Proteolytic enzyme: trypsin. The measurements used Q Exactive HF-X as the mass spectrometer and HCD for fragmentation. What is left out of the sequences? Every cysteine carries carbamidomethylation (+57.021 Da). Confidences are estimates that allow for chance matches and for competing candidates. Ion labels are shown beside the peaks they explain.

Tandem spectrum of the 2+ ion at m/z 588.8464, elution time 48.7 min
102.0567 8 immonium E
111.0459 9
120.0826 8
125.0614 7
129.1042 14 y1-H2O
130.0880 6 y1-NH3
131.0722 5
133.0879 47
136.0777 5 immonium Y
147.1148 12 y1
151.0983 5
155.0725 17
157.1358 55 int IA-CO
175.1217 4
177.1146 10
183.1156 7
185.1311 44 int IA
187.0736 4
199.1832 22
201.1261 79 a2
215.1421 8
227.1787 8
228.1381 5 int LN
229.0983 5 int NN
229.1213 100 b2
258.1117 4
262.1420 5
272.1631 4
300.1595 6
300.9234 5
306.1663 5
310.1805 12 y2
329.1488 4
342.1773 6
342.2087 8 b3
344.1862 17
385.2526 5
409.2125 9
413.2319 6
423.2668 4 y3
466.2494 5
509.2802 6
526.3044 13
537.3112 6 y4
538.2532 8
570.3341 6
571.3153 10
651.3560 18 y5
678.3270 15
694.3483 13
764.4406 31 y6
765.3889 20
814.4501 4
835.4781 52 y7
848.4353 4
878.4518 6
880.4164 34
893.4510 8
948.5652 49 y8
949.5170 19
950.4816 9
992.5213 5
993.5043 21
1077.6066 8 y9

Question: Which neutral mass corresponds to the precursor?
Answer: 1175.678 Da, calculated as (m/z − 1.00728) × 2.

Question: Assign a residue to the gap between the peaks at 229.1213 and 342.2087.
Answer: Subtraction gives 113.0874, which matches the residue mass of leucine or isoleucine (L/I) (113.0841).

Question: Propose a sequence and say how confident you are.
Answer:
1) VEIALNNIYK (0.90)

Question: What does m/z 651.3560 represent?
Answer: Ion y5 is the peak at m/z 651.3560: the last 5 residues (NNIYK), charge 1+.

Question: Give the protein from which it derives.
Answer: Sn-glycerol-3-phosphate ABC transporter ATP-binding protein UgpC (ugpC, A0AAW8RAK7, Carnobacterium divergens), residues 2 to 11 (other genes whose proteins hold it: 1).